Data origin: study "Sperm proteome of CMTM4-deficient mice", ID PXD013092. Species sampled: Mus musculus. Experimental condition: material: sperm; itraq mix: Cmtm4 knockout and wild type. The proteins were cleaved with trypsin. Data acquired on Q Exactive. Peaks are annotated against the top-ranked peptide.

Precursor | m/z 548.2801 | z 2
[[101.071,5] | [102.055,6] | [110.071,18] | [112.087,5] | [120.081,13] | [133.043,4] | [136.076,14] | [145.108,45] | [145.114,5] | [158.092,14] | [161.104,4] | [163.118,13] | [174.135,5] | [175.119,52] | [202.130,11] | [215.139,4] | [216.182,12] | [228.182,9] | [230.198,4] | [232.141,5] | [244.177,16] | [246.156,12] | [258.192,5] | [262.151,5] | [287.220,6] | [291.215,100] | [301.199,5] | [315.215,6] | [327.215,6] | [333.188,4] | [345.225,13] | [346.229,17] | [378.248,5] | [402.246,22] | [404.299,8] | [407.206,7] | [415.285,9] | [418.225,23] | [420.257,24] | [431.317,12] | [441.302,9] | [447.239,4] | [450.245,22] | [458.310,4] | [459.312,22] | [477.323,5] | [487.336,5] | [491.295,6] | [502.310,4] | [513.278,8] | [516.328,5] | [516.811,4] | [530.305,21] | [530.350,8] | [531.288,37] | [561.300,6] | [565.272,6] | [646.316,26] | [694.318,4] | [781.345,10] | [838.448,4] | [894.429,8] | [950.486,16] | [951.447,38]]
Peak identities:
| m/z | ion |
|---|---|
| 175.12 | y1 +R |
| 450.25 | y3 +FQ |
| 565.27 | y4 +D |
| 694.32 | y5 +E |
| 781.35 | y6 +S |
| 894.43 | y7 +L |
| 202.13 | b1 +(+144.10)-G |
| 315.22 | b2 +L |
| 402.25 | b3 +S |
| 531.29 | b4 +E |
| 646.32 | b5 +D |
| 158.09 | y1-NH3 |
| 513.28 | b4-H2O |
| 174.14 | a1 |
| 287.22 | a2 |
| 101.07 | Q immonium |
| 102.06 | E immonium |
| 112.09 | R-NH3 immonium |
| 120.08 | F immonium |
| 145.11 | intact tag |
Interpretation: (+144.10)-GLSEDFQR
Assignment confidence: 99%
Mods: an iTRAQ 4-plex tag on the N-terminus; Formula: C44[13C]3H74N13[15N]O16; Error: -2.0 ppm; Explained intensity: 37%; Bond coverage: 6 of 7; Source protein: Neurochondrin (Ncdn, Q9Z0E0); Protein positions: 224-231; Observed mass: 1094.546 Da; Order not shown by the fragments: F6-Q7